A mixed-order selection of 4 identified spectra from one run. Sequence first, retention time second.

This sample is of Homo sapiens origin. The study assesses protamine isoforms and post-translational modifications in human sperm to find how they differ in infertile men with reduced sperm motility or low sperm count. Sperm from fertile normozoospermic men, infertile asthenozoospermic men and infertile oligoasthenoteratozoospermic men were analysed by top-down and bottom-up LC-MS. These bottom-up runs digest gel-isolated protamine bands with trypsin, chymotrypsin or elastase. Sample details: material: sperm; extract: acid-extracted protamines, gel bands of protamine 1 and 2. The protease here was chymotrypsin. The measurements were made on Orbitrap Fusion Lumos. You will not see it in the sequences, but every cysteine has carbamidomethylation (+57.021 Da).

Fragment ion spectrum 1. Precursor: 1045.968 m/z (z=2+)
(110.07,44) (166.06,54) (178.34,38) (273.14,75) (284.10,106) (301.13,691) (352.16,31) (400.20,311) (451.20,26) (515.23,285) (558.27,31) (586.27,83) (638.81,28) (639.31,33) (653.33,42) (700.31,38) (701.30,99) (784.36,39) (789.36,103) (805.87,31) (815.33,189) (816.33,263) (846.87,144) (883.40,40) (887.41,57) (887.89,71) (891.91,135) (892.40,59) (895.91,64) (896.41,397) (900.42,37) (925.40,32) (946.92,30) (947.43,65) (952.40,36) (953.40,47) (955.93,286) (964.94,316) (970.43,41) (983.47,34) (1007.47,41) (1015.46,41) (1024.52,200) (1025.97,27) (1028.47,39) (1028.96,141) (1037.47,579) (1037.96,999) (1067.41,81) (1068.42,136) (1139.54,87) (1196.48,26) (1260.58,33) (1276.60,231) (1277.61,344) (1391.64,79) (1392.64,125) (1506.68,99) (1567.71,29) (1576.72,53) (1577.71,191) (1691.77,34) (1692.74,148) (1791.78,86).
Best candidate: YHVDANDHDQSRKSQQY
Confidence: 99%
Labelled peaks:
110.07,H immonium
273.14,a2
301.13,b2
352.16,HVD internal
400.20,b3
515.23,b4
558.27,a5
586.27,b5
638.81,y10^2
639.31,y10^2 13C
653.33,y5
700.31,b6
815.33,b7
895.91,y15^2
946.92,b16-NH3^2
947.43,b16-NH3^2 13C
952.40,b8
955.93,y16-NH3^2
1024.52,y8
1037.47,prec-NH3^2
1037.96,prec-NH3^2 13C
1067.41,b9
1139.54,y9
1276.60,y10
1277.61,y10 13C
1391.64,y11
1392.64,y11 13C
1576.72,y13
Eluted at 13.2 min

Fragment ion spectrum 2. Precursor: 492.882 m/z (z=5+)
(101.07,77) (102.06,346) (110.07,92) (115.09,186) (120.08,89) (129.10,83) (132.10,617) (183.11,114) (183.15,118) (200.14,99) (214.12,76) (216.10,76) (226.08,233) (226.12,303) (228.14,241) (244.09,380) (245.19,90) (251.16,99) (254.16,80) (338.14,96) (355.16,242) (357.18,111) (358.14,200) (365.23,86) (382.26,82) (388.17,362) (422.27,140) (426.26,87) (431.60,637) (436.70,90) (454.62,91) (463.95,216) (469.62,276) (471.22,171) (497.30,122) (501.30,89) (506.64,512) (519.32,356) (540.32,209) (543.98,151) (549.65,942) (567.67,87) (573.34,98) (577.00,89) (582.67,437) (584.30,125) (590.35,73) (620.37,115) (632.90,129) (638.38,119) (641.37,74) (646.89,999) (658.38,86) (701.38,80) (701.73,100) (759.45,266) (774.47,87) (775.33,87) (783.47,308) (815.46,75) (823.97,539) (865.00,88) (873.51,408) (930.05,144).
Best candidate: RPKHPIKHQGLPQEVLNENLL
Confidence: 99%
Labelled peaks:
101.07,Q immonium
102.06,E immonium
110.07,H immonium
132.10,y1
200.14,LN-CO internal
216.10,NE-CO internal
226.08,NE-H2O internal
226.12,PQ internal
228.14,LN internal
244.09,NE internal
245.19,y2
251.16,b4-H2O^2
254.16,b2
355.16,PQE internal
357.18,QEV internal
358.14,NEN internal
365.23,b6^2
382.26,b3
431.60,b11^3
463.95,b12^3
471.22,LNEN internal
506.64,b13^3
519.32,b4
549.65,b14^3
582.67,b15^3
584.30,y5-H2O
590.35,b10^2
620.37,b16^3
638.38,b11-NH3^2
646.89,b11^2
658.38,b17^3
759.45,b13^2
815.46,b14-NH3^2
823.97,b14^2
865.00,b15-NH3^2
873.51,b15^2
930.05,b16^2
Eluted at 22.6 min

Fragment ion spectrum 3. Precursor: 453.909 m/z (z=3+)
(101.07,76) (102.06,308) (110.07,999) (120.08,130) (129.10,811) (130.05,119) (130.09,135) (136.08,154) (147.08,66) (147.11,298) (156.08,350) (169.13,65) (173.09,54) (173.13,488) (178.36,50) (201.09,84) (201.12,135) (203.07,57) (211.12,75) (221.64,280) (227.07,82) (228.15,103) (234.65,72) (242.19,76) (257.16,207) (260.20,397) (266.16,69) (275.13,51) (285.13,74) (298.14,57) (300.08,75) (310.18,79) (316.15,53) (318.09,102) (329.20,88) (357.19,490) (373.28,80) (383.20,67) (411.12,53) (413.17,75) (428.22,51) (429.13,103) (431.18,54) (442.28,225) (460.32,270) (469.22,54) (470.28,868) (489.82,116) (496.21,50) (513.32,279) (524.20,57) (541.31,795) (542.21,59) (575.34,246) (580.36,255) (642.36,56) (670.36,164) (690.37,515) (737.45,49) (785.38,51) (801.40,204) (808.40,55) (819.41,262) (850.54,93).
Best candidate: ARELAEDDSILK
Confidence: 99%
Labelled peaks:
102.06,E immonium
129.10,y1-H2O
130.09,y1-NH3
147.11,y1
173.09,AE-CO internal
173.13,SI-CO internal
201.09,AE internal
201.12,SI internal
203.07,DS internal
211.12,b2-NH3
228.15,b2
242.19,y2-H2O
260.20,y2
298.14,DSI-H2O internal
300.08,DDS-H2O internal
316.15,DSI internal
318.09,DDS internal
329.20,a3
357.19,b3
373.28,y3
431.18,DDSI internal
442.28,a4
460.32,y4
470.28,b4
513.32,a5
541.31,b5
575.34,y5
642.36,a6
670.36,b6
690.37,y6
785.38,b7
801.40,y7-H2O
819.41,y7
Eluted at 17.3 min

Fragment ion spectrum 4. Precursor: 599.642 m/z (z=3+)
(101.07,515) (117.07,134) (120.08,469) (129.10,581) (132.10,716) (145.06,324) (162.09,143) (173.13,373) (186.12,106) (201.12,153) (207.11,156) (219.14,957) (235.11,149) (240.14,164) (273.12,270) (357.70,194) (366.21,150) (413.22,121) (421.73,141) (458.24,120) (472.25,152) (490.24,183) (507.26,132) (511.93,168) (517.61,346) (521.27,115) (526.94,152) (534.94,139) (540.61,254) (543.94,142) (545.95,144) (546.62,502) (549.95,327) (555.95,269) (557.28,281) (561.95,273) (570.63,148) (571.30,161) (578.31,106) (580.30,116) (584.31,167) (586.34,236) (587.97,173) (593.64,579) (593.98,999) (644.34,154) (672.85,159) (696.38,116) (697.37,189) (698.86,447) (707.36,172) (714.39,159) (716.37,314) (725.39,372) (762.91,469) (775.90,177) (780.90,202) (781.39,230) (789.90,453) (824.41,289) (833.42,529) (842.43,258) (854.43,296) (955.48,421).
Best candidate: SGQKGKQQTESKGSFSI
Confidence: 99%
Labelled peaks:
101.07,Q immonium
117.07,a2
120.08,F immonium
132.10,y1
145.06,b2
186.12,KG internal
201.12,y2-H2O
207.11,SF-CO internal
219.14,y2
235.11,SF internal
273.12,b3
357.70,b7^2
413.22,b8-NH3^2
421.73,b8^2
472.25,b9^2
570.63,y16^3
580.30,b11^2
586.34,b6
593.64,prec-H2O^3
593.98,prec-NH3^3
644.34,b12^2
672.85,b13^2
696.38,b7-H2O
697.37,b7-NH3
698.86,y13^2
714.39,b7
716.37,b14^2
725.39,y7
762.91,y14^2
780.90,b15-H2O^2
781.39,b15-NH3^2
789.90,b15^2
824.41,b16-H2O^2
833.42,b16^2
854.43,y8
955.48,y9
Eluted at 14.2 min